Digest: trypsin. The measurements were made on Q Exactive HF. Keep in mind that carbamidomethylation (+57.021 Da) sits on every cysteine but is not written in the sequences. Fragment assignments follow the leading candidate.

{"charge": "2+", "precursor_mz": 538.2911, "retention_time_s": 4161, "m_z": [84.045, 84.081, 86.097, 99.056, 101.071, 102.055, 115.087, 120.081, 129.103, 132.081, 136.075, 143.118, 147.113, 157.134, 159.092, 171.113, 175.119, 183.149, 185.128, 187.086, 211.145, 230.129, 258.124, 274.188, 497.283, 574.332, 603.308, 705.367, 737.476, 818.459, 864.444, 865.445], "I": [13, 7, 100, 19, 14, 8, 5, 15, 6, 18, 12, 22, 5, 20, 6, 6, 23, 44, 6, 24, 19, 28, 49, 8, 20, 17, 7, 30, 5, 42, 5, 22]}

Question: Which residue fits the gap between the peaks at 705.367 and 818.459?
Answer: They sit 113.092 apart, and that matches leucine or isoleucine (L/I) (residue mass 113.084).

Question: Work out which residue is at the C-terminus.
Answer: Arginine (R)

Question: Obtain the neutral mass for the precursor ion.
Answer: Applying (m/z − 1.00728) × 2 yields 1074.568 Da.

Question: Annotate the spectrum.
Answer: [(84.05, "Imm-Q-NH3"), (86.10, "Imm-L/I"), (101.07, "Imm-Q"), (157.13, "internal IA-CO"), (159.09, "Imm-W"), (175.12, "y1"), (185.13, "internal IA"), (230.13, "a2"), (258.12, "b2"), (574.33, "y5"), (705.37, "y6"), (818.46, "y7")]

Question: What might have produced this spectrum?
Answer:
1. AWLMQIASR 98%

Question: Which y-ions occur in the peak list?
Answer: y1, y5, y6 and y7.